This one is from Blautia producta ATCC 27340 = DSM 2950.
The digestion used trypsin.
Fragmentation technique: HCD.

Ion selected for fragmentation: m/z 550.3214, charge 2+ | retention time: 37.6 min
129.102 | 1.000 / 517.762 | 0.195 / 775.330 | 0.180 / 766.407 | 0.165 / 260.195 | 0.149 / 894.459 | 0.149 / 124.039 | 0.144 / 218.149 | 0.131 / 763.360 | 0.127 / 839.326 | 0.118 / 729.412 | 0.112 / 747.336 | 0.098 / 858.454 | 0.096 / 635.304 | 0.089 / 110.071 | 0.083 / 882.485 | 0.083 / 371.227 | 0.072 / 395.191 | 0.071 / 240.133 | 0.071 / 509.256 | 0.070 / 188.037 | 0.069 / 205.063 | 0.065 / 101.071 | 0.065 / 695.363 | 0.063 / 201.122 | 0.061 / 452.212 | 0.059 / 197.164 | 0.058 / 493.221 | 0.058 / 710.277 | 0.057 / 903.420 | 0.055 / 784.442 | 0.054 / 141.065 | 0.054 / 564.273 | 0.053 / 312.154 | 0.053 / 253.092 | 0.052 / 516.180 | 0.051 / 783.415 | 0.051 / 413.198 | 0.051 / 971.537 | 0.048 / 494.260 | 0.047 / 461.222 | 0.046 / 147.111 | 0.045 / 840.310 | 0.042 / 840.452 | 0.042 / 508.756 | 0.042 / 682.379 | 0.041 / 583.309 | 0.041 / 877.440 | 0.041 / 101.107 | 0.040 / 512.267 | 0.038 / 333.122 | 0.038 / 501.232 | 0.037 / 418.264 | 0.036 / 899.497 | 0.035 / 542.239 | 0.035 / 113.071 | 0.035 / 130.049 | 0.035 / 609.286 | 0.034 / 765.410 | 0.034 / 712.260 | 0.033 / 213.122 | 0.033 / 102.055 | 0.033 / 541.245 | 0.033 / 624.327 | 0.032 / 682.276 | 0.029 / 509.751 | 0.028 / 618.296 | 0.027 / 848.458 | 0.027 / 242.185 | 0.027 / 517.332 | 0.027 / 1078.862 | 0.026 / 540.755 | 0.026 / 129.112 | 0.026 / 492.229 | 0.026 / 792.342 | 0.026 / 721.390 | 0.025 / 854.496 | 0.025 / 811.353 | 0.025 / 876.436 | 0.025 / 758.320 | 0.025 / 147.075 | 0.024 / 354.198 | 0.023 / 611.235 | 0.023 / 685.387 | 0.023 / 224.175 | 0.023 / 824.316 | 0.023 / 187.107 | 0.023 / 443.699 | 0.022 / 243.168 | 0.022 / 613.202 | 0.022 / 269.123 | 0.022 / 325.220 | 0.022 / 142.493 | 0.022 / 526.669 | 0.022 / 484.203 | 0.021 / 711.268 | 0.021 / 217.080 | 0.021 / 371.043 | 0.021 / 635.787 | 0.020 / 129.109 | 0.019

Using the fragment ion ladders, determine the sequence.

The precursor, m/z 550.3214 with charge state 2+, has neutral mass 1098.628 Da.

Starting from water plus a proton (19.018), the y series reads from the C-terminus:
y2 218.149: +199.131 = a gap consistent with A + K
y4 418.264: +200.115 = a gap consistent with L/I + S, or T + V
y5 517.332: +99.068 = V
y7 729.412: +212.080 = a gap consistent with D + P
y8 858.454: +129.042 = E
y9 971.537: +113.083 = L/I
How far from the last y ion to MH+? 128.10 = K

b series | from N-terminus | start H+ (1.007):
b2 242.185: +241.178 = a gap consistent with K + L/I
b3 371.227: +129.042 = E
b5 583.309: +212.082 = a gap consistent with D + P
b6 682.379: +99.070 = V
b7 783.415: +101.036 = T
b8 882.485: +99.070 = V
Going from the last b ion to the whole peptide (MH+ minus water): 199.14 = a gap consistent with A + K

Partial sequence: KLE{212.082}VTV{199.131}. Leu and Ile weigh the same, so both are written L.

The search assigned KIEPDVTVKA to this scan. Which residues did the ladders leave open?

Gap 212.082 -> PD (212.080)
Gap 199.131 -> KA (199.132)
Calculated mass 1098.628 Da; observed 1098.628 Da.

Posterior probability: 99%
Matched peaks:
218.149  y2+
729.412  y7+
858.454  y8+
882.485  b8+
371.227  b3+
201.122  y2-NH3+
783.415  b7+
971.537  y9+
682.379  b6+
583.309  b5+
101.107  a1+
418.264  y4+
765.410  b7-H2O+
102.055  Imm-E
242.185  b2+
517.332  y5+
854.496  a8+
354.198  b3-NH3+
224.175  b2-H2O+